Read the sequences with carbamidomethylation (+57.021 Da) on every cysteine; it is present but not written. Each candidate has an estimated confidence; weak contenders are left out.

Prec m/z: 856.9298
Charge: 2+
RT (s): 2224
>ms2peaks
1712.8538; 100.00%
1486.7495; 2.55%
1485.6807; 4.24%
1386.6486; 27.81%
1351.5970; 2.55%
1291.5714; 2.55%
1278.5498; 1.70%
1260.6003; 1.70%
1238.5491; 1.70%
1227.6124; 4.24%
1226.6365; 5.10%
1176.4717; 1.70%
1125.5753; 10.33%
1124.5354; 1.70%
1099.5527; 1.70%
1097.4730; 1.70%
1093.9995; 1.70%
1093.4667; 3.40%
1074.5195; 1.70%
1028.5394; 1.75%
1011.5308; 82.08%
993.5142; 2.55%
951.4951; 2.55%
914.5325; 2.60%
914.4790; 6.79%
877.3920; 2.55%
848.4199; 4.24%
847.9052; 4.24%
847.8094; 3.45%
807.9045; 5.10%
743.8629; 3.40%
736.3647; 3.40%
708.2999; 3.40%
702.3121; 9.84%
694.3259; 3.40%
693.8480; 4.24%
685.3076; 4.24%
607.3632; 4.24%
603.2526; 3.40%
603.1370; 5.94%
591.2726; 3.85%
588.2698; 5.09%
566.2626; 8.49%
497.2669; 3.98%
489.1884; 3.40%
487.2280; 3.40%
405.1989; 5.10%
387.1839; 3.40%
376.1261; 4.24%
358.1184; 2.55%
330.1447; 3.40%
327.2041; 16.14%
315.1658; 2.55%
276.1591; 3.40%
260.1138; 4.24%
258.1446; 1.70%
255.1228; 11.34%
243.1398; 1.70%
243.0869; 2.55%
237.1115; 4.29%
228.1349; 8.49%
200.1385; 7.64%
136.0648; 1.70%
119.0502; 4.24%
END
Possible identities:
1. NLVCTNPPAELVEEK: confident
Mods: only the fixed ones | Formula: C73H121N19O26S | Precursor mass error: -0.0 ppm | Share of listed intensity explained: 69% | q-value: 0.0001 | Precursor neutral mass: 1711.845 Da | Order taken from the database: N1-L2, P8-V12, E14-K15
Peak assignments: a2 200.1385 | b2 228.1349 | y2-18 258.1446 | y2 276.1591 | b3 327.2041 | int(CTN-18) 358.1184 | int(CTN) 376.1261 | y3-18 387.1839 | y3 405.1989 | b4 487.2280 | y9-18^2 497.2669 | b5 588.2698 | b6-17 685.3076 | b6 702.3121 | precursor-17^2 848.4199 | y8 914.4790 | y9-18 993.5142 | y9 1011.5308 | y10 1125.5753 | y11 1226.6365 | y12 1386.6486 | precursor 1712.8538

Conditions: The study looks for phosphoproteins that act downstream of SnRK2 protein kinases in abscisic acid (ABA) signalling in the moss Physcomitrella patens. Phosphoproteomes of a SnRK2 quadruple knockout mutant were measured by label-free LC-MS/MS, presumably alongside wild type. Recorded for this sample: organism: Physcomitrella patens. The proteins were cleaved with trypsin. Instrument | TripleTOF 5600.